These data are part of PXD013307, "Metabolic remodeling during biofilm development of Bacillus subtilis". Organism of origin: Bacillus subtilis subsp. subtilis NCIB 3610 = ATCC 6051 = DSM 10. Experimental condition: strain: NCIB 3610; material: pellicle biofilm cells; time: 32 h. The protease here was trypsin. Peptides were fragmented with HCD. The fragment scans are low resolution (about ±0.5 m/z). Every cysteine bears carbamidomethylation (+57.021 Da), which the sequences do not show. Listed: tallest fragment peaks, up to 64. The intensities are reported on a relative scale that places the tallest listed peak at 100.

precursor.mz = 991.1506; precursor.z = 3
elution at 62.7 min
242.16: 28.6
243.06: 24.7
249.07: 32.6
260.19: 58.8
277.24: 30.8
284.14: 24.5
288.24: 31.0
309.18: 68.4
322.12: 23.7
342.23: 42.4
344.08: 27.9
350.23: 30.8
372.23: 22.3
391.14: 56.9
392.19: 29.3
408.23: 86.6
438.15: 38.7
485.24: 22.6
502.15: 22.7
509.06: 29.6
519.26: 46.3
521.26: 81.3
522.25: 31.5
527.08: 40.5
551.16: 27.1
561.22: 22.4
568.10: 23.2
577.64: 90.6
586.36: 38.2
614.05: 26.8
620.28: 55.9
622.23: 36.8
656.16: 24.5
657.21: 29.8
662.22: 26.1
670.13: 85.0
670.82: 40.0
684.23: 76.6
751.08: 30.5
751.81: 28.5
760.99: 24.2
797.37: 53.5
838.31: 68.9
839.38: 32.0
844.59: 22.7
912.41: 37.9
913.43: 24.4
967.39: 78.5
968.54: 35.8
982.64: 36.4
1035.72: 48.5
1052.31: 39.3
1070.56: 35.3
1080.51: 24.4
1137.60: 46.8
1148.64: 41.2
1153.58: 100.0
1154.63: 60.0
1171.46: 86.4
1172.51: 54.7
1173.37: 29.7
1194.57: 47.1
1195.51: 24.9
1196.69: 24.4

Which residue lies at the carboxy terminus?
K = lysine.

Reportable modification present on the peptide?
Nope.

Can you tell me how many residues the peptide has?
27 amino acid residues.

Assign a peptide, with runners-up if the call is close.
NGHVIYLDSATWYLSGGGLESMTQMIK
Confidence in the match: very high, 99%

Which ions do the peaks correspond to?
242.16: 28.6 y2-H2O
243.06: 24.7 n/a
249.07: 32.6 n/a
260.19: 58.8 y2
277.24: 30.8 n/a
284.14: 24.5 n/a
288.24: 31.0 n/a
309.18: 68.4 b3
322.12: 23.7 n/a
342.23: 42.4 n/a
344.08: 27.9 n/a
350.23: 30.8 n/a
372.23: 22.3 n/a
391.14: 56.9 y3
392.19: 29.3 n/a
408.23: 86.6 b4
438.15: 38.7 n/a
485.24: 22.6 n/a
502.15: 22.7 y4-NH3
509.06: 29.6 n/a
519.26: 46.3 y4
521.26: 81.3 b5
522.25: 31.5 b5 M+1
527.08: 40.5 n/a
551.16: 27.1 n/a
561.22: 22.4 n/a
568.10: 23.2 n/a
577.64: 90.6 n/a
586.36: 38.2 b11(2+)
614.05: 26.8 n/a
620.28: 55.9 y5
622.23: 36.8 n/a
656.16: 24.5 n/a
657.21: 29.8 n/a
662.22: 26.1 n/a
670.13: 85.0 y13(2+)
670.82: 40.0 n/a
684.23: 76.6 b6
751.08: 30.5 n/a
751.81: 28.5 b13-H2O(2+)
760.99: 24.2 b13(2+)
797.37: 53.5 b7
838.31: 68.9 y7
839.38: 32.0 y7 M+1
844.59: 22.7 n/a
912.41: 37.9 b8
913.43: 24.4 b8 M+1
967.39: 78.5 y8
968.54: 35.8 y8 M+1
982.64: 36.4 n/a
1035.72: 48.5 n/a
1052.31: 39.3 n/a
1070.56: 35.3 b10
1080.51: 24.4 y9
1137.60: 46.8 y10
1148.64: 41.2 n/a
1153.58: 100.0 n/a
1154.63: 60.0 n/a
1171.46: 86.4 b11
1172.51: 54.7 b11 M+1
1173.37: 29.7 n/a
1194.57: 47.1 y11
1195.51: 24.9 y11 M+1
1196.69: 24.4 n/a

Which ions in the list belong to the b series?
b3, b4, b5, b6, b7, b8, b10, b11 and b13.

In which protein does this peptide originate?
Petrobactin-binding protein YclQ (yclQ, P94421), residues 283 to 309.

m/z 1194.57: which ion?
m/z 1194.57: y11, the last 11 residues (GGLESMTQMIK), charge 1+.

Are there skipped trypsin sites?
Missed cleavages: none.